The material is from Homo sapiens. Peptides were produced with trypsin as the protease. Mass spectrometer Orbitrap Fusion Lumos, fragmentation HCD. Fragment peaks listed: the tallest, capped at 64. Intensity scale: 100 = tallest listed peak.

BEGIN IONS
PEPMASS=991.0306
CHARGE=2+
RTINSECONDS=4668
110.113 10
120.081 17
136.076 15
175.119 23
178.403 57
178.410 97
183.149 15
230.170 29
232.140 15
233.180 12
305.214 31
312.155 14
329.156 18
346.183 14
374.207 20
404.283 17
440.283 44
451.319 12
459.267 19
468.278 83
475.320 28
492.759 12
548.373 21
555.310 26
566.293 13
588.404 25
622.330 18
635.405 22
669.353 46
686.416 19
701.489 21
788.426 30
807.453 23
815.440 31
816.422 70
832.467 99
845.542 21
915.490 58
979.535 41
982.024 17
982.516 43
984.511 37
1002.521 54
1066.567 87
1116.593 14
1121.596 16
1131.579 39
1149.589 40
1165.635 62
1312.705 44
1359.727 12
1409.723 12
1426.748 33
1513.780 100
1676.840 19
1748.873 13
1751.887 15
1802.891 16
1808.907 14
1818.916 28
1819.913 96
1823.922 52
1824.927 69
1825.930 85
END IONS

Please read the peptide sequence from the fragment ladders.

The precursor sits at m/z 991.0306 with charge 2+, so the neutral mass is 1980.047 Da.

We read the y series from the C-terminus, starting from water plus a proton (19.018):
y1 175.119: +156.101 = R
y2 232.140: +57.021 = G
y3 346.183: +114.043 = N
y4 459.267: +113.084 = L/I
y5 622.330: +163.063 = Y
y7 832.467: +210.137 = perhaps L/I + P (order unknown)
y8 979.535: +147.068 = F
y9 1066.567: +87.032 = S
y10 1165.635: +99.068 = V
y11 1312.705: +147.070 = F
y12 1426.748: +114.043 = N
y13 1513.780: +87.032 = S
Last y ion to MH+: 467.27 = Y with the terminal +304.21

The b series goes from the N-terminus, and its starting value is a proton (1.007):
b1 468.278: +467.271 = Y with the terminal +304.21
b2 555.310: +87.032 = S
b3 669.353: +114.043 = N
b4 816.422: +147.069 = F
b5 915.490: +99.068 = V
b6 1002.521: +87.031 = S
b7 1149.589: +147.068 = F
b9 1359.727: +210.138 = perhaps L/I + P (order unknown)

Together the steps give (tmtpro)-YSNFVSF[gap 210.138]YLNGR, with each open stretch written as its mass. L = Leu or Ile.

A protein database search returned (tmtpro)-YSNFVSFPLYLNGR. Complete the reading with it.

210.138: PL, 210.137 by calculation
Whole peptide: calculated 1980.043 Da, measured 1980.047.

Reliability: 99%
Identified fragments:
120.081 → imm F
136.076 → imm Y
175.119 → y1
232.140 → y2
305.214 → whole tag
329.156 → y3-NH3
346.183 → y3
374.207 → PLY internal
440.283 → a1
459.267 → y4
468.278 → b1
555.310 → b2
622.330 → y5
669.353 → b3
788.426 → a4
815.440 → y7-NH3
816.422 → b4
832.467 → y7
915.490 → b5
979.535 → y8
982.024 → parent-H2O++
982.516 → parent-NH3++
984.511 → b6-H2O
1002.521 → b6
1066.567 → y9
1121.596 → a7
1131.579 → b7-H2O
1149.589 → b7
1165.635 → y10
1312.705 → y11
1359.727 → b9
1409.723 → y12-NH3
1426.748 → y12
1513.780 → y13
Likely also present: (tmtpro)-VALIGSPVDLTYTYDHLGDSPK(tmtpro), 3+, precursor 990.54. Ions: y1 451.319, b2 475.320, y2 548.373, b3 588.404, y3 635.405, b4 701.489, y5 807.453, b6 845.542